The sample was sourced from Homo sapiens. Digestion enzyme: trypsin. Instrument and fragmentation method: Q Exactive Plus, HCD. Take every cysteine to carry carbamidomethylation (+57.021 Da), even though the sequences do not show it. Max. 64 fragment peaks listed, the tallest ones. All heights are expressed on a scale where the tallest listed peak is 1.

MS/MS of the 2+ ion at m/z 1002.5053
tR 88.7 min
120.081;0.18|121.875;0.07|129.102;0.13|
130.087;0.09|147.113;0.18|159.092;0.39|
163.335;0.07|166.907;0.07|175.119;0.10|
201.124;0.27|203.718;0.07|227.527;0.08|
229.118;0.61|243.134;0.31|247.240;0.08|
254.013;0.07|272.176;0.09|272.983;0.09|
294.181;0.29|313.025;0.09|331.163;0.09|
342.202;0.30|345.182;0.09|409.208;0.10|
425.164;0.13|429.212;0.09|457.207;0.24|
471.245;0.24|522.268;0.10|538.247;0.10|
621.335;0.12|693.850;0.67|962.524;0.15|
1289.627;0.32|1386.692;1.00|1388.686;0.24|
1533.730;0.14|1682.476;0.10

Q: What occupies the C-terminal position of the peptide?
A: R = arginine.

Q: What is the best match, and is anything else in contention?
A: DLIEFPPDDIEVVYSPR, very strong

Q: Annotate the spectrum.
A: 120.081 imm. F, 175.119 y1, 201.124 a2, 229.118 b2, 243.134 int(IE), 272.176 y2, 342.202 b3, 425.164 int(PPDD), 457.207 int(FPPD), 471.245 b4, 522.268 y4, 538.247 int(PPDDI), 621.335 y5, 693.850 y12++, 962.524 y8, 1289.627 y11, 1386.692 y12

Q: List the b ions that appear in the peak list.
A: b2, b3 and b4.

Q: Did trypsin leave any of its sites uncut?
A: No site was missed.